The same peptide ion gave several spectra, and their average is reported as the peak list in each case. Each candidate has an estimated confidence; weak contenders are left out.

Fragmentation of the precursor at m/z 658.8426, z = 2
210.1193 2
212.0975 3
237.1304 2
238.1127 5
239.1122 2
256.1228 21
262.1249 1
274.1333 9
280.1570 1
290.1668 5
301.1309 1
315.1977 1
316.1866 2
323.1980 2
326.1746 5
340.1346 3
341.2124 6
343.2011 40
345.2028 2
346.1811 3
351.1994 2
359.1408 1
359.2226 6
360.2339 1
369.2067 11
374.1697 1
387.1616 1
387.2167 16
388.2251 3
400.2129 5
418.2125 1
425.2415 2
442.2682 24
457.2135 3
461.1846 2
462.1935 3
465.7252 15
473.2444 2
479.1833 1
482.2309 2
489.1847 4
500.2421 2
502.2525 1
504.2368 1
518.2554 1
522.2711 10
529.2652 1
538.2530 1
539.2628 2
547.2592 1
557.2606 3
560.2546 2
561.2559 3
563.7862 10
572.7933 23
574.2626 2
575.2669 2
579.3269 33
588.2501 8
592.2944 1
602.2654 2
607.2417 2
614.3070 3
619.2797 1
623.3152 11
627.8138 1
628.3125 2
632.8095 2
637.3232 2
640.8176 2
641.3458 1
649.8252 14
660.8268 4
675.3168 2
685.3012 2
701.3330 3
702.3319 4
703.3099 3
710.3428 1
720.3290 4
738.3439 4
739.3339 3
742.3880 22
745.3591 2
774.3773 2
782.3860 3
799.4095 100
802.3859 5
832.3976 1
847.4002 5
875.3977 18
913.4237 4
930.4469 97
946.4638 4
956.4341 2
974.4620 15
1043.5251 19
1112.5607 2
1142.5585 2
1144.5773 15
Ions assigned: 343.2011: y3 +PAR | 442.2682: y4 +V | 579.3269: y5 +H | 742.3880: y6 +Y | 799.4095: y7 +G | 400.2129: y7^2 | 930.4469: y8 +M | 465.7252: y8^2 | 1043.5251: y9 +I | 522.2711: y9^2 | 1144.5773: y10 +T | 572.7933: y10^2 | 623.3152: y11^2 +T | 274.1333: b3 +ATT | 387.2167: b4 +I | 518.2554: b5 +M | 575.2669: b6 +G | 738.3439: b7 +Y | 875.3977: b8 +H | 974.4620: b9 +V | 1142.5585: b11 +PA | 326.1746: y3-17 | 425.2415: y4-17 | 782.3860: y7-17 | 913.4237: y8-17 | 457.2135: y8-17^2 | 563.7862: y10-18^2 | 614.3070: y11-18^2 | 256.1228: b3-18 | 369.2067: b4-18 | 500.2421: b5-18 | 557.2606: b6-18 | 720.3290: b7-18 | 956.4341: b9-18 | 359.2226: a4 | 710.3428: a7 | 847.4002: a8 | 946.4638: a9 | 649.8252: precursor-18^2 | 237.1304: internal HV | 316.1866: internal TTI | 489.1847: internal MGYH | 388.2251: b4 M+1
Candidates, best first:
  ATTIMGYHVPAR | 0.99
Modified residues: none | Molecular formula: C58H93N17O16S | Explained intensity: 83% | Cleavages seen: 10 of 11 | Stretches of unproven order: P10-A11

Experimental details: The sample material stems from Zea mays. The fragmentation method was CID.